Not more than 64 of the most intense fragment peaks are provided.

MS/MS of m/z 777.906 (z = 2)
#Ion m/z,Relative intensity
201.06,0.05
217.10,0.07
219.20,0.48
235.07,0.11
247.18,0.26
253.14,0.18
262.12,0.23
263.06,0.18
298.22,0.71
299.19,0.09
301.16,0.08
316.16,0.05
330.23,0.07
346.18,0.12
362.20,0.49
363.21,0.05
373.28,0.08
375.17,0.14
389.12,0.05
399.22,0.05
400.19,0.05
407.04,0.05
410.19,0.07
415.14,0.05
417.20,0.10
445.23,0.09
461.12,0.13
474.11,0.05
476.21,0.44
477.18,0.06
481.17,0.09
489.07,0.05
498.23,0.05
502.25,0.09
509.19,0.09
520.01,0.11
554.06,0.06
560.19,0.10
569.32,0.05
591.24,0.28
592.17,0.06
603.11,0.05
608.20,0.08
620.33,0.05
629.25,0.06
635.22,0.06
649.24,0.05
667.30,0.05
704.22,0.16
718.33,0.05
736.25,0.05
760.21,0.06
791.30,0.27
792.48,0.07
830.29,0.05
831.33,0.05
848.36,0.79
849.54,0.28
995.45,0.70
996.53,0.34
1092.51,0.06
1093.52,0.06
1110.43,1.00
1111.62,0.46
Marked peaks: 262.12: y(2), 298.22: b(3), 375.17: y(3), 417.20: a(4), 445.23: b(4), 476.21: y(4), 477.18: y(4) isotope, 498.23: y(9) 2+, 560.19: b(5), 591.24: y(5), 592.17: y(5) isotope, 629.25: y(11) 2+, 704.22: y(6), 791.30: y(7), 792.48: y(7) isotope, 830.29: y(8)-H2O, 848.36: y(8), 849.54: y(8) isotope, 995.45: y(9), 996.53: y(9) isotope, 1092.51: y(10)-H2O, 1110.43: y(10), 1111.62: y(10) isotope
Rank 1: VVVFDFGSLDTLDK
Est. probability: 99%
Close rivals: none
Modifications: none
Elemental formula: C72H111N15O23
Share of listed intensity explained: 62%
From protein: Petrobactin-binding protein YclQ (yclQ, P94421)
Residues: 57-70
Species: Bacillus subtilis
Stretches of unproven order: D13-K14

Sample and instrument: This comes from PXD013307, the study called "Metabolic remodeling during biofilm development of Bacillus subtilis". The sample was sourced from Bacillus subtilis subsp. subtilis NCIB 3610 = ATCC 6051 = DSM 10. Sample details: strain: NCIB 3610; material: pellicle biofilm cells; time: 32 h. The digesting enzyme was trypsin. Frag. method: HCD. Low-resolution MS/MS; allow 0.5 m/z on fragment masses.